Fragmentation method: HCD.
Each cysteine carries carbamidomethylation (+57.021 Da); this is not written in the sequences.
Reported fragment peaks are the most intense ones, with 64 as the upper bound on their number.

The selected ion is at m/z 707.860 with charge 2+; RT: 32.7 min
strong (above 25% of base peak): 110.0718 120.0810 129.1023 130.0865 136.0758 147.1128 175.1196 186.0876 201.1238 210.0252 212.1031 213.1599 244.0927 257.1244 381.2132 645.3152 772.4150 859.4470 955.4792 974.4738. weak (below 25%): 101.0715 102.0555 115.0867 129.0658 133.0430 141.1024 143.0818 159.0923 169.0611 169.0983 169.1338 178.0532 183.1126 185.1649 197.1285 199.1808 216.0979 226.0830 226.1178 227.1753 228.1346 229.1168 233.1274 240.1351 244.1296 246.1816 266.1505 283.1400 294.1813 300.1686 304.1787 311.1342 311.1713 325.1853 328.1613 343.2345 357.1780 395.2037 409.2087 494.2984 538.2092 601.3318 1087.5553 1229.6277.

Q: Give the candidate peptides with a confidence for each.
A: GQAAIDSPNLCLR
Certainty: 99%

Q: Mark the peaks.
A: 859.4470 (y7), 186.0876 (b2), 974.4738 (y8), 175.1196 (y1), 257.1244 (b3), 772.4150 (y6), 1087.5553 (y9), 101.0715 (Imm-Q), 328.1613 (b4), 300.1686 (a4), 169.0611 (b2-NH3), 325.1853 (int PNL), 1229.6277 (y11), 133.0430 (Imm-C(cam)), 311.1342 (b4-NH3)

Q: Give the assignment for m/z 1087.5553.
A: m/z 1087.5553 is due to y9, that is, the last 9 residues (IDSPNLCLR), charge 1+.

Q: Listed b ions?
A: b2, b3 and b4.

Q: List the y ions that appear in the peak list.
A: y1, y6, y7, y8, y9 and y11.